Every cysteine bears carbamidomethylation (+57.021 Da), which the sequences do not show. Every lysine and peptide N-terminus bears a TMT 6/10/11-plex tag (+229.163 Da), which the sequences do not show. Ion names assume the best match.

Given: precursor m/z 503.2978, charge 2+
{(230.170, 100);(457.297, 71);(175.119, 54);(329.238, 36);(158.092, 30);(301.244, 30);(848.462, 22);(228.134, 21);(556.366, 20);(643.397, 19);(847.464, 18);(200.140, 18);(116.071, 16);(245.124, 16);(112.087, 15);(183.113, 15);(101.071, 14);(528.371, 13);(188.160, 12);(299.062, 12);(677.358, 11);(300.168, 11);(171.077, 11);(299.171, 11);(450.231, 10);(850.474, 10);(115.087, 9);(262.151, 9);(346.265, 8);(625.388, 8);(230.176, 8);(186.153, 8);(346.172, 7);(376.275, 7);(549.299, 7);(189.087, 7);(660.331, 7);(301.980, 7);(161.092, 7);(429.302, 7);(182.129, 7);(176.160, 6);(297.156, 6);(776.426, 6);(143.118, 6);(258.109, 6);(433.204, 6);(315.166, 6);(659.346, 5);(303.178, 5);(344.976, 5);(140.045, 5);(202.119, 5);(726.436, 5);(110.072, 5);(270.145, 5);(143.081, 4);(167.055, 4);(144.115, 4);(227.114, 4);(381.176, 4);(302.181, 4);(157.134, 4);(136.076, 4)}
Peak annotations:
101.07 imm(Q)
112.09 imm(R-NH3)
158.09 y1-NH3
161.09 int(ST-CO)
171.08 int(ST-H2O)
175.12 y1
189.09 int(ST)
200.14 int(QV-CO)
228.13 int(QV)
230.17 whole tag
245.12 y2-NH3
262.15 y2
297.16 int(QVS-H2O)
301.24 a1
315.17 int(QVS)
329.24 b1
346.17 y3-NH3
429.30 a2
433.20 y4-NH3
450.23 y4
457.30 b2
528.37 a3
549.30 y5
556.37 b3
625.39 b4-H2O
643.40 b4
659.35 y6-H2O
660.33 y6-NH3
677.36 y6
726.44 b5-H2O
Leading candidate: VQVSTSR, firm
Modified residues: only the fixed ones
Elemental formula: C39[13C]4H77N12[15N]O14
Precursor mass error: -0.7 ppm
Cleavages seen: 6 of 6
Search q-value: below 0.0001
Protein: RNA-binding protein lark (lark, Q94901)
Protein's organism: Drosophila melanogaster
Neutral mass: 1004.581 Da

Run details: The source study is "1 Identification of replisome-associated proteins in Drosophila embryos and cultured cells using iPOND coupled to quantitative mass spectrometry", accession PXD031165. The origin of the sample is Drosophila melanogaster. The sample: material: whole embryos; time: 3-5 h after egg laying (post-MZT); extract: iPOND streptavidin pull-down of EdU-labelled nascent chromatin; multiplexed conditions: EdU pulse and thymidine chase replicates. Enzymatic digestion was performed using trypsin. The peptide ions were fragmented by HCD.